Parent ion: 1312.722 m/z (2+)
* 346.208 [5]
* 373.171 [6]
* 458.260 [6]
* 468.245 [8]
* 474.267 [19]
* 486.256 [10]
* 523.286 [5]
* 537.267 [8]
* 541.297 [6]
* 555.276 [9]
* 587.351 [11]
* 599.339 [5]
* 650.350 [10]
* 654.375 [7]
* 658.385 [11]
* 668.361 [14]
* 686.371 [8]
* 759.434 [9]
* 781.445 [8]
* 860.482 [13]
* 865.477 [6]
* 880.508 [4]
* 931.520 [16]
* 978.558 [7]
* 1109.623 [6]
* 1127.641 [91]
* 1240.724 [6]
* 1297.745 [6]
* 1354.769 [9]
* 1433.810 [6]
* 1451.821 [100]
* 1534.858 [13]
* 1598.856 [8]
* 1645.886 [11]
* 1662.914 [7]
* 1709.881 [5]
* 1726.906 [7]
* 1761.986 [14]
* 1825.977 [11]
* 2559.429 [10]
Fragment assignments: {"y4": 346.208, "y6": 474.267, "y7": 587.351, "y8": 658.385, "y9": 759.434, "y10": 860.482, "y11": 931.520, "y13": 1127.641, "y14": 1240.724, "y15": 1297.745, "y16": 1354.769, "y17": 1451.821, "y18": 1598.856, "y19": 1726.906, "y20": 1825.977, "b4": 373.171, "b5": 486.256, "b6": 599.339, "b7": 686.371, "y13-H2O": 1109.623, "y17-H2O": 1433.810, "y18-CH4SO": 1534.858, "y19-CH4SO": 1662.914, "y19-NH3": 1709.881, "y20-CH4SO": 1761.986, "b5-H2O": 468.245, "b7-H2O": 668.361, "b8-H2O": 781.445, "b9-H2O": 880.508, "a5": 458.260, "PVATTA internal": 541.297}
First choice: GIDSLLSIVQM(ox)PGGIPVATTAIGAAGAK
How sure: 0.70
Next best: GLDSLLSIVQM(ox)PGGIPVATTAIGAAGAK (0.30)
Measured neutral mass: 2623.429 Da

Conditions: The sample is from Staphylococcus aureus. Enzyme used for proteolysis: trypsin. Instrument of acquisition: Orbitrap Fusion Lumos.